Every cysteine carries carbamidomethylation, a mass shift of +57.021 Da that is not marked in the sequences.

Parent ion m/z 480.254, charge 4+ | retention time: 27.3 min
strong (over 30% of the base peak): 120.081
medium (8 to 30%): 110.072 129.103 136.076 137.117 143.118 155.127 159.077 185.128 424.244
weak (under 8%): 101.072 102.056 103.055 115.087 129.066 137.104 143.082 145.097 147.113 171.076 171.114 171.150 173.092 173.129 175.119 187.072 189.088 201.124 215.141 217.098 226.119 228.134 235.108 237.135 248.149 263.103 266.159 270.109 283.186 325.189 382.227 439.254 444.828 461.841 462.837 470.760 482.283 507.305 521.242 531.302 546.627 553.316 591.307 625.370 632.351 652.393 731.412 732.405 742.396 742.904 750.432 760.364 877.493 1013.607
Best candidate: FDATSM(+15.99)HVK(+8.01)PQVAAQQK(+8.01) 95%
Molecular formula: C70[13C]12H132N20[15N]4O26S
Cleavages seen: 10 of 16
Protein: Villin-1 (VIL1, P09327)
Measured neutral mass: 1916.987 Da
Order not fixed by the main ion series: F1-D2, A3-T4, S5-M6, H7-V8, P10-Q11, A14-Q15
Interpreted peaks: 155.127 y1; 283.186 y2; 482.283 y4; 553.316 y5; 652.393 y6; 877.493 y8; 439.254 y8++; 1013.607 y9; 507.305 y9++; 625.370 y11++; 742.396 y13++; 263.103 b2; 521.242 b9++; 137.117 y1-H2O; 266.159 y2-NH3; 235.108 a2; 115.087 internal AA-CO; 143.082 internal AA; 143.118 internal VA-CO; 145.097 internal AT-CO; 159.077 internal DA-CO; 171.076 internal TS-H2O; 171.114 internal VA; 173.092 internal AT; 187.072 internal DA; 189.088 internal TS; 226.119 internal PQ; 228.134 internal QV; 237.135 internal HV; 325.189 internal PQV; 101.072 immonium Q; 110.072 immonium H; 120.081 immonium F; 742.904 y13++ isotope

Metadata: Conditions of this sample: organism: Homo sapiens; hepatitis C virus; strain: Huh7.5; material: cell lysate streptavidin pull-down; extract: biotinylated proteins, streptavidin enrichment, in-gel trypsin digest. Protease used: trypsin. MS2 spectra: HCD, acquired on Q Exactive.